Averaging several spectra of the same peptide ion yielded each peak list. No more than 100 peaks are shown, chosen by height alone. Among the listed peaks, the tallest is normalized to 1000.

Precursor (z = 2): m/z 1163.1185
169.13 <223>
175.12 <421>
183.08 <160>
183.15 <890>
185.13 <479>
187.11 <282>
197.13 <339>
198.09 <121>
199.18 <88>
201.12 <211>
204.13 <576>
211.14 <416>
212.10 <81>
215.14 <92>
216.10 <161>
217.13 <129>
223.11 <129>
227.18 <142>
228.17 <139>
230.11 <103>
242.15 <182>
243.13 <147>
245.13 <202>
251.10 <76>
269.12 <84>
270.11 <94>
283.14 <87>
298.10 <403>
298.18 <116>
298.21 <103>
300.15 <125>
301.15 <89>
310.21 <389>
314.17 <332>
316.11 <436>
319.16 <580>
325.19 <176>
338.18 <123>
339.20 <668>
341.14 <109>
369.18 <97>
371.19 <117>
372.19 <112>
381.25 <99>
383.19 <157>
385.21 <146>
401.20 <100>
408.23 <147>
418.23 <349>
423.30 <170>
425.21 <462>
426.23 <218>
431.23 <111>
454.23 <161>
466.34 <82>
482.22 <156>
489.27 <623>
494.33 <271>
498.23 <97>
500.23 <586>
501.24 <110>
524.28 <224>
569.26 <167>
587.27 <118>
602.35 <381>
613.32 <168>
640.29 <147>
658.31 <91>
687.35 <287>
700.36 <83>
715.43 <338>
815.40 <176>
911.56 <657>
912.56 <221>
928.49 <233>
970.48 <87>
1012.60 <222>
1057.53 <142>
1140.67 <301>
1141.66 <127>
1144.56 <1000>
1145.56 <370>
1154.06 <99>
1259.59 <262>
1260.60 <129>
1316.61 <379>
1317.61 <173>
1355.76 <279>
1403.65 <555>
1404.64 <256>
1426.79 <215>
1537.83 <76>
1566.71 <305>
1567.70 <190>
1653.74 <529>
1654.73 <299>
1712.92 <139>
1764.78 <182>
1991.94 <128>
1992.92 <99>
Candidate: AIEADISAQASQGATPVLLAVDGK
Estimated confidence: 0.99
Monoisotopic mass: 2324.2224 Da; Explained intensity: 42%; Order not shown by the fragments: A1-I2, A8-Q9, G13-A14, P16-V17, G23-K24
Assignments:
| m/z | ion |
|---|---|
| 204.13 | y(2) |
| 319.16 | y(3) |
| 418.23 | y(4) |
| 489.27 | y(5) |
| 602.35 | y(6) |
| 715.43 | y(7) |
| 911.56 | y(9) |
| 1012.60 | y(10) |
| 1140.67 | y(12) |
| 1355.76 | y(14) |
| 1426.79 | y(15) |
| 1712.92 | y(18) |
| 185.13 | b(2) |
| 314.17 | b(3) |
| 385.21 | b(4) |
| 500.23 | b(5) |
| 613.32 | b(6) |
| 700.36 | b(7) |
| 970.48 | b(10) |
| 1057.53 | b(11) |
| 187.11 | y(2)-NH3 |
| 301.15 | y(3)-H2O |
| 401.20 | y(4)-NH3 |
| 1537.83 | y(16)-NH3 |
| 482.22 | b(5)-H2O |
| 212.10 | internal GAT-H2O |
| 230.11 | internal GAT |
| 298.10 | internal EAD-H2O |
| 298.18 | internal TPV |
| 298.21 | internal LLA |
| 300.15 | internal ADI |
| 310.21 | internal PVL |
| 316.11 | internal EAD |
| 423.30 | internal PVLL |
| 494.33 | internal PVLLA |
| 501.24 | b(5) isotope |
| 912.56 | y(9) isotope |
| 1141.66 | y(12) isotope |

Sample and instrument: The sample derives from Escherichia coli. Method used for fragmentation: HCD.